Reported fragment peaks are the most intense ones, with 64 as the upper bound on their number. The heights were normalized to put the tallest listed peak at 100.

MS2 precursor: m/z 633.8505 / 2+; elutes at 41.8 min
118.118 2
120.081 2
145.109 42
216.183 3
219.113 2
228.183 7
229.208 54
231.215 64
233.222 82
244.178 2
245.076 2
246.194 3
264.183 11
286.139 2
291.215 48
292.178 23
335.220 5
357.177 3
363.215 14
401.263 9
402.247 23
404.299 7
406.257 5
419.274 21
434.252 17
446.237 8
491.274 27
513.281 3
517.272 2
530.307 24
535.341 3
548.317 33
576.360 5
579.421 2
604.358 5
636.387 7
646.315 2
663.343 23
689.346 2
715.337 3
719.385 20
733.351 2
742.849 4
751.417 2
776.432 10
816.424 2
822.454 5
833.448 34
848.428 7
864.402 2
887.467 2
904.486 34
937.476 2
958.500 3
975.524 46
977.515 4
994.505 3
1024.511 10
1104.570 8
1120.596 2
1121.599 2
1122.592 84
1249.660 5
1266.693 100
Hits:
  [+144.1021]-FAAGLDEQK[+144.1021] | 0.99
Molecular formula: C51[13C]6H91N13[15N]2O17 | Bonds covered: 8 of 8 | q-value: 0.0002 | Measured neutral mass: 1265.686 Da
Assignments:
| m/z | ion |
|---|---|
| 291.215 | y1+ |
| 419.274 | y2+ |
| 548.317 | y3+ |
| 663.343 | y4+ |
| 776.432 | y5+ |
| 833.448 | y6+ |
| 904.486 | y7+ |
| 975.524 | y8+ |
| 292.178 | b1+ |
| 363.215 | b2+ |
| 434.252 | b3+ |
| 491.274 | b4+ |
| 604.358 | b5+ |
| 719.385 | b6+ |
| 848.428 | b7+ |
| 401.263 | y2-H2O+ |
| 402.247 | y2-NH3+ |
| 530.307 | y3-H2O+ |
| 646.315 | y4-NH3+ |
| 816.424 | y6-NH3+ |
| 887.467 | y7-NH3+ |
| 958.500 | y8-NH3+ |
| 264.183 | a1+ |
| 335.220 | a2+ |
| 406.257 | a3+ |
| 576.360 | a5+ |
| 1266.693 | prec+ |
| 245.076 | internal-DE |
| 286.139 | internal-GLD |
| 357.177 | internal-AGLD |
| 120.081 | F immonium |
| 145.109 | whole tag |
Probably co-isolated: [+144.1021]-VSDADTMLK[+144.1021] (2+), giving y2+ 404.299, b3+ 446.237, b4+ 517.272, y3+ 535.341, y4+ 636.387, b6+ 733.351, y5+ 751.417, y6+ 822.454, y7+ 937.476, y8+ 1024.511

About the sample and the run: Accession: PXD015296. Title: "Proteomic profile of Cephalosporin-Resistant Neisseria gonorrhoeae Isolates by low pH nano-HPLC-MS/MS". Taxonomy: Neisseria gonorrhoeae. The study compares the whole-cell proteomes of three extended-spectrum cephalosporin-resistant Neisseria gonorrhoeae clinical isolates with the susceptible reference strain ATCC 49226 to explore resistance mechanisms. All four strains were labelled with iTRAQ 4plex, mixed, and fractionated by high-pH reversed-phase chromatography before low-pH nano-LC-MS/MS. Sample conditions: material: cells; medium: GC agar; time: 20 h growth; extract: whole-cell lysate, tryptic peptides; itraq channels: reference strain ATCC 49226 (114) and three cephalosporin-resistant clinical isolates (115, 116, 117). Digestion: trypsin. Analysis was carried out on Q Exactive.